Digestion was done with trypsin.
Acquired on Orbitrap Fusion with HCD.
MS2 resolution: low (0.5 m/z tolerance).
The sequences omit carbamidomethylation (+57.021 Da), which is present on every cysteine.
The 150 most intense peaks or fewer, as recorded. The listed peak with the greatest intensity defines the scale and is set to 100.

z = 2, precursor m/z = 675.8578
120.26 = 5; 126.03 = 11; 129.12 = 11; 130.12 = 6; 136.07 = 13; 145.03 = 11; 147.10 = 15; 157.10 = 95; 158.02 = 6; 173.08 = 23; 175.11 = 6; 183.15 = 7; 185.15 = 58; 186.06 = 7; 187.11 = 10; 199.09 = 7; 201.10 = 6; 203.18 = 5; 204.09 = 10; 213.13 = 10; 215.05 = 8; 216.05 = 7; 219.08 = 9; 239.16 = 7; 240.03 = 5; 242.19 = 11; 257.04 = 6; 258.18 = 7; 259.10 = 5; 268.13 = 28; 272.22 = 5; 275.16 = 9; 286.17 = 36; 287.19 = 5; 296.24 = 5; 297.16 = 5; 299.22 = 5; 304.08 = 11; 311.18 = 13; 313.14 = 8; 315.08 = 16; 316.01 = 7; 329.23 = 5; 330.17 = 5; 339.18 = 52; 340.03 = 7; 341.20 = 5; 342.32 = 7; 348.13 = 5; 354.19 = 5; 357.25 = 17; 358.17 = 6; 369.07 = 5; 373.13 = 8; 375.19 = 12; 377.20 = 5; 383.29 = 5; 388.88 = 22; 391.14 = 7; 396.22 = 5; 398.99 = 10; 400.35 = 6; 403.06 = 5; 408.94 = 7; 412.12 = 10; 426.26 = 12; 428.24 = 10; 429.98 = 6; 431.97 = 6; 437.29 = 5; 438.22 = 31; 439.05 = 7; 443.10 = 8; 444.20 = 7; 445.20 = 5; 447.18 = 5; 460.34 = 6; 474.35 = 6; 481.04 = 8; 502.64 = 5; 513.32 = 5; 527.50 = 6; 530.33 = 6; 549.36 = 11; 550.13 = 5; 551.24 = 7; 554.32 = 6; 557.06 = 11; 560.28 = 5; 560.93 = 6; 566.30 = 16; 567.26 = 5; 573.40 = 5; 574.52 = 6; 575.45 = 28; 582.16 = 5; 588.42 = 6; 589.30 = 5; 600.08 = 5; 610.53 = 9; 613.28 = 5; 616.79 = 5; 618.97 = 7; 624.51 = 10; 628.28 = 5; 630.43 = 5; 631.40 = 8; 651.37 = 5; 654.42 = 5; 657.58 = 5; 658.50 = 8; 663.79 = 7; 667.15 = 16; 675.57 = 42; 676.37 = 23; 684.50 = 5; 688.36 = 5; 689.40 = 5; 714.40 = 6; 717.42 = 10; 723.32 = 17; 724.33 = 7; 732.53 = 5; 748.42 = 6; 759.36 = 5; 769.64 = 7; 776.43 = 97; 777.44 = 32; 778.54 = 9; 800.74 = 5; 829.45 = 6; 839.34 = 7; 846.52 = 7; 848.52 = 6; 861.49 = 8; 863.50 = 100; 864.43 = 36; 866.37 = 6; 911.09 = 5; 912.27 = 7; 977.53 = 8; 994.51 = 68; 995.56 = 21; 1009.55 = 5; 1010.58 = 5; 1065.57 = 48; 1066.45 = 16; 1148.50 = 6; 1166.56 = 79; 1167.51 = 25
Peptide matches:
- AITAMSPLQYQK (prob. 0.99)
Elemental formula: C60H99N15O18S | Monoisotopic mass: 1349.7013 Da | Mass error: -0.2 ppm | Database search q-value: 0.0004 | Observed mass: 1349.701 Da
Ion assignments: 129.12: y1-H2O; 136.07: imm Y; 147.10: y1; 157.10: a2; 185.15: b2; 268.13: b3-H2O; 275.16: y2; 286.17: b3; 329.23: a4; 339.18: b4-H2O; 357.25: b4; 388.88: y6²⁺; 438.22: y3; 439.05: y3 iso1; 460.34: a5; 549.36: y4-NH3; 566.30: y4; 567.26: y4 iso1; 654.42: b7-H2O; 667.15: parent-H2O²⁺; 776.43: y6; 777.44: y6 iso1; 863.50: y7; 864.43: y7 iso1; 977.53: y8-NH3; 994.51: y8; 995.56: y8 iso1; 1065.57: y9; 1066.45: y9 iso1; 1166.56: y10; 1167.51: y10 iso1